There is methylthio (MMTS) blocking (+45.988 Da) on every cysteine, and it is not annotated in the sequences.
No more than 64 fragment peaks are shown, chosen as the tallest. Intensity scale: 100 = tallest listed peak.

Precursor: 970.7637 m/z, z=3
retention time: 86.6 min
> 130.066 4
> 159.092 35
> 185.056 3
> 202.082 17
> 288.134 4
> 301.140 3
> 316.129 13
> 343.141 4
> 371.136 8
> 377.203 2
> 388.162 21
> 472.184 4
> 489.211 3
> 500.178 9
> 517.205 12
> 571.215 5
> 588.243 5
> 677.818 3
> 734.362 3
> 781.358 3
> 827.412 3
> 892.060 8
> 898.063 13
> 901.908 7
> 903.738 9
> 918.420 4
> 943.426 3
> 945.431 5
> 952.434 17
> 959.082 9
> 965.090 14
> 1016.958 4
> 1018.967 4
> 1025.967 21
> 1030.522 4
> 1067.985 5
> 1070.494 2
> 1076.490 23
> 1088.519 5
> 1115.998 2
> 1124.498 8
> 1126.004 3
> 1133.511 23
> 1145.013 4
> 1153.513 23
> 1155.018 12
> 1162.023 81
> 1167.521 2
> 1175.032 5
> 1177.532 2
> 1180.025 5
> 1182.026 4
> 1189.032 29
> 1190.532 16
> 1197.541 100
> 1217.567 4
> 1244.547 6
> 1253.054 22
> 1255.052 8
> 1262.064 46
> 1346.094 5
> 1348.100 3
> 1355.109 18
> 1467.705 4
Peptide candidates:
* SNWEAGNTFTCSVLHEGLHNH(ox)HTEK, 35%
* SNWEAGNTFTCSVLHEGLHNHH(ox)TEK, 35%
The doubt is over which residue is modified.
Observed mass: 2909.269 Da
Peak identities (best match):
130.07	y_2-NH3++
159.09	Imm-W
185.06	b_2-NH3
202.08	b_2
288.13	internal-WE-CO
316.13	internal-WE
371.14	b_3-NH3
377.20	y_3
388.16	b_3
489.21	a_4
500.18	b_4-NH3
517.21	b_4
571.22	b_5-NH3
588.24	b_5
677.82	y_11++
734.36	y_12++
781.36	y_6
827.41	y_14++
901.91	y_15++
903.74	y_23+++
918.42	y_7
943.43	y_16-H2O++
952.43	y_16++
965.09	precursor-NH3+++
1016.96	y_17-H2O++
1025.97	y_17++
1067.99	y_18-NH3++
1076.49	y_18++
1088.52	y_9
1124.50	y_19-H2O++
1133.51	y_19++
1153.51	y_20-NH3++
1162.02	y_20++
1189.03	y_21-NH3++
1197.54	y_21++
1217.57	y_10
1253.05	y_22-H2O++
1262.06	y_22++
1346.09	y_23-H2O++
1355.11	y_23++
1467.71	y_12

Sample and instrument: Digested with trypsin. The peptides were measured on LTQ Orbitrap Elite.